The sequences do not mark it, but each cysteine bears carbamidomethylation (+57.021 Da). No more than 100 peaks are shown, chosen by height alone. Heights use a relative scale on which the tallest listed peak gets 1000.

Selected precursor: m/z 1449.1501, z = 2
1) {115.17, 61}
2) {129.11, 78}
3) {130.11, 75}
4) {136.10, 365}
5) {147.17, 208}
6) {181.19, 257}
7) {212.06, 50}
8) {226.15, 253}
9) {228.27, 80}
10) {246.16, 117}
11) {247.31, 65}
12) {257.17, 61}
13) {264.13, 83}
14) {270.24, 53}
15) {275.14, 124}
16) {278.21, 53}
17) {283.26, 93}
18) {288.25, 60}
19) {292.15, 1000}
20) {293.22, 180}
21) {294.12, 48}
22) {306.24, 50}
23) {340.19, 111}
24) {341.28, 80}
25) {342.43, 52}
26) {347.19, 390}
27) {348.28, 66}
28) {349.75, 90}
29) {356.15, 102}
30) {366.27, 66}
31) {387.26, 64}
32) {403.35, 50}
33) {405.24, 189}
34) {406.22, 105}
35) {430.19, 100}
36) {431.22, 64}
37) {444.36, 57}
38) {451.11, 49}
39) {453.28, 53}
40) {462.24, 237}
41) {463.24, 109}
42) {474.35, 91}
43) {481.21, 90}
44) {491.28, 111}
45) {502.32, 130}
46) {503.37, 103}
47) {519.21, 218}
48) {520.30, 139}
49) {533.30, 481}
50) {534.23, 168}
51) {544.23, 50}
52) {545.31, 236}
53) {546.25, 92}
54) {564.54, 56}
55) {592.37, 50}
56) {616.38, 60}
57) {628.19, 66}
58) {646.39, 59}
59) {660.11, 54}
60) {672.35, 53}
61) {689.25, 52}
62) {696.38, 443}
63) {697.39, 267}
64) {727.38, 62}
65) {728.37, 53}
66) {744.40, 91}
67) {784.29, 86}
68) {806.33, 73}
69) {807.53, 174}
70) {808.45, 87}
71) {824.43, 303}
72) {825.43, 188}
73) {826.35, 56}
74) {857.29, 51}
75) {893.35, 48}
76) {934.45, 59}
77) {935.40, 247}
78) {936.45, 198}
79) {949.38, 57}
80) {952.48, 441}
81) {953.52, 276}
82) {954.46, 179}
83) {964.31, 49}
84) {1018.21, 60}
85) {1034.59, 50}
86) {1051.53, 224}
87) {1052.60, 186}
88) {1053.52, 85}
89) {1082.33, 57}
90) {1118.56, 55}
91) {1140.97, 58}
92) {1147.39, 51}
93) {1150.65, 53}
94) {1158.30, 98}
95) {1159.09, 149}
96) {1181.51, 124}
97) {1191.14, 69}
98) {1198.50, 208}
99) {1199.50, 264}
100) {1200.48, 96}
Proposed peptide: YQINPQGM[Oxidation]DTSSM[Oxidation]DVFVQQYADTVK
Reliability: 99%
Also possible: none
Elemental formula: C124H189N31O45S2; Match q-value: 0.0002; Observed mass: 2896.286 Da; Order not shown by the fragments: Y1-Q2, G7-V15
Matched peaks: y1-H2O = 129.11; y1 = 147.17; y2-H2O = 228.27; y2 = 246.16; a2 = 264.13; b2-NH3 = 275.14; b2 = 292.15; y3 = 347.19; b3-H2O = 387.26; b3 = 405.24; y4 = 462.24; a4 = 491.28; b4-NH3 = 502.32; b4 = 519.21; y5 = 533.30; y5 iso1 = 534.23; b5 = 616.38; y6 = 696.38; b6-NH3 = 727.38; b6 = 744.40; b7-NH3 = 784.29; y7-H2O = 806.33; y7 = 824.43; y7 iso1 = 825.43; y8-H2O = 934.45; y8 = 952.48; y8 iso1 = 953.52; y9-NH3 = 1034.59; y9 = 1051.53; y9 iso1 = 1052.60; b10-NH3 = 1147.39; y10 = 1198.50

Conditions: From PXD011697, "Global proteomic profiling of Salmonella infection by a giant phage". Conditions of this sample: organism: Salmonella enterica serovar Typhimurium; material: cells; medium: M9CA medium with glucose. Digestion was done with trypsin. Measurements were performed with Orbitrap Fusion Lumos as the instrument. Low-resolution MS/MS; allow 0.5 m/z on fragment masses.